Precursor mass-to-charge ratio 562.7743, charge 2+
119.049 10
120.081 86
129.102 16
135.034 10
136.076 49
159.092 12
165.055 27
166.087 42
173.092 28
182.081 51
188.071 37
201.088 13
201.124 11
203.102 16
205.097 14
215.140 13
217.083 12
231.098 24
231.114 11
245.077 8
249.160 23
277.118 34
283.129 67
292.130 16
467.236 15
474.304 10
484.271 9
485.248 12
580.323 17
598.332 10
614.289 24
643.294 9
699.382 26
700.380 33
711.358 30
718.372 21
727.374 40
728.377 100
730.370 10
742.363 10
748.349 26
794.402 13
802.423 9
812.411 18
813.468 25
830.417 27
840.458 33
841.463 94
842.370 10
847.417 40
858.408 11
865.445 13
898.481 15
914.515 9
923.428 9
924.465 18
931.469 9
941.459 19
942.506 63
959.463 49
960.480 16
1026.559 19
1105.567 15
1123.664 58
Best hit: EAQRIMTEF
ID confidence: 0.99
Next best: -
Formula: C48H77N13O16S
Share of listed intensity explained: 27%
Backbone bonds with an ion: 5 of 8
Order taken from the database: E1-A2, Q3-R4, M6-T7
Interpreted peaks: 120.081 immonium F | 166.087 y1 | 173.092 a2 | 201.088 b2 | 277.118 y2-H2O | 467.236 b4-H2O | 485.248 b4 | 580.323 b5-H2O | 598.332 b5 | 711.358 b6-H2O | 802.423 a7 | 812.411 b7-H2O | 830.417 b7 | 924.465 y7 | 931.469 a8 | 941.459 b8-H2O | 959.463 b8

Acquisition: This one is from Homo sapiens. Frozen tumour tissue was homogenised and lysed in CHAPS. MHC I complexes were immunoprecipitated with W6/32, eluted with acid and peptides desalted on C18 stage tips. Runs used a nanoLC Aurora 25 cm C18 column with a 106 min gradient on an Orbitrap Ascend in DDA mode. Experimental condition: material: primary tumor tissue (large intestine); clinical group: colorectal adenocarcinoma; extract: HLA class I peptides (W6/32 immunoprecipitation). The peptides went into the measurement without being digested by a protease. Instrument = Orbitrap Ascend.